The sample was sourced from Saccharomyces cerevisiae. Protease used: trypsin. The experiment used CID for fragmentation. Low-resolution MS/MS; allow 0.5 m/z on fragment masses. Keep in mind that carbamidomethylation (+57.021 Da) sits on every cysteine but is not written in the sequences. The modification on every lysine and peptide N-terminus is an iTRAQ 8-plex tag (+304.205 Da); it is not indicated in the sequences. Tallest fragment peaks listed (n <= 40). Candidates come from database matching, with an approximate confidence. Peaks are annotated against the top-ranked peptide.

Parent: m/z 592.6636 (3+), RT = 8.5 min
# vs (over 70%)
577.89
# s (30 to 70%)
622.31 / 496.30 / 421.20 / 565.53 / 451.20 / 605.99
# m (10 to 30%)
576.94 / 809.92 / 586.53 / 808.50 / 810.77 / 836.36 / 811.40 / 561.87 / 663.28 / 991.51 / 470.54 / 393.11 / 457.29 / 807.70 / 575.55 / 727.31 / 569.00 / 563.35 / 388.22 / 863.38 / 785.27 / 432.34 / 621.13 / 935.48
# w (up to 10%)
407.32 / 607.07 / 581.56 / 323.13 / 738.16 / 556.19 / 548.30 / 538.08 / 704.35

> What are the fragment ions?
* 451.20 = y1 +K
* 565.53 = y2 +N
* 785.27 = y4 +YG
* 457.29 = y5²⁺ +Q
* 863.38 = b5
* 432.34 = b5²⁺
* 991.51 = b6 +Q
* 496.30 = b6²⁺
* 605.99 = b8²⁺ +YG
* 663.28 = b9²⁺ +N
* 548.30 = y2-NH3
* 569.00 = b7-H2O²⁺ or y7-H2O²⁺
* 577.89 = y7²⁺ or b7²⁺
* 622.31 = y3 or b3

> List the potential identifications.
TTDLQQYGNK
Match confidence: 99%

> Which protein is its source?
Uncharacterized mitochondrial membrane protein FMP10 (FMP10, P40098), residues 201 to 210.

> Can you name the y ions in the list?
y1, y2, y4 and y5.